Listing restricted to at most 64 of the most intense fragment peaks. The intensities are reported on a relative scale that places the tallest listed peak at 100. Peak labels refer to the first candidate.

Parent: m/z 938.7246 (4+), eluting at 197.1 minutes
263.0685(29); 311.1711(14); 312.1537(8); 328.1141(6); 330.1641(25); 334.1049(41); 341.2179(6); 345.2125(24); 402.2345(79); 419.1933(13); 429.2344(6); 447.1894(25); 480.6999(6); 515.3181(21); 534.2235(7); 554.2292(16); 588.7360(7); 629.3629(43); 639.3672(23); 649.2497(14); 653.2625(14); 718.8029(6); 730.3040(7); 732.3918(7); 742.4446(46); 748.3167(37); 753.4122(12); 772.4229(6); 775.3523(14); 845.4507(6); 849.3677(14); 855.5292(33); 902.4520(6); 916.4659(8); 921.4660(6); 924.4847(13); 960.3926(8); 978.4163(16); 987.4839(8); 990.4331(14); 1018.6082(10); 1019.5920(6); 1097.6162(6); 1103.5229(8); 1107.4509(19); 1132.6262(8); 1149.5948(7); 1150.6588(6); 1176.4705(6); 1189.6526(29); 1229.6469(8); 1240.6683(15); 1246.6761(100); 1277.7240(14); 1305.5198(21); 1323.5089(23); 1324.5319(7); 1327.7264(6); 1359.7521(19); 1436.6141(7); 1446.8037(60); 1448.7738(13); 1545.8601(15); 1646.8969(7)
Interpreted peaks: [(263.0685, "b2"), (312.1537, "internal VTE-18"), (330.1641, "internal VTE"), (334.1049, "b3"), (341.2179, "internal LVQ"), (345.2125, "y3"), (402.2345, "y4"), (419.1933, "a4"), (429.2344, "internal SELV"), (447.1894, "b4"), (515.3181, "y5"), (534.2235, "b5"), (629.3629, "y6"), (649.2497, "b6"), (730.3040, "b7-18"), (742.4446, "y7"), (748.3167, "b7"), (849.3677, "b8"), (855.5292, "y8"), (960.3926, "b9-18"), (978.4163, "b9"), (1018.6082, "y9"), (1107.4509, "b10"), (1132.6262, "y10"), (1176.4705, "b11-18"), (1189.6526, "y11"), (1229.6469, "y12-17"), (1246.6761, "y12"), (1305.5198, "b12-18"), (1323.5089, "b12"), (1359.7521, "y13"), (1436.6141, "b13"), (1446.8037, "y14"), (1545.8601, "y15"), (1646.8969, "y16")]
Hits:
* DM(ox)ALSDVTEESEIISELVQTVSLGGNYLLNIGPTK | secure
Formula: C162H267N39O60S; Protein: Tissue alpha-L-fucosidase (FUCA1, P04066); Residues: 309-343; Protein's organism: Homo sapiens

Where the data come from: Sample source (organism): Homo sapiens. The sample: material: colon mucosal biopsy (sigmoid colon); clinical group: healthy; treatment: snap frozen; time: 0 min before stabilization; method: label-free nanoLC-MS/MS, Q Exactive Plus, positive HCD. The protease used was trypsin. Fragmented by HCD.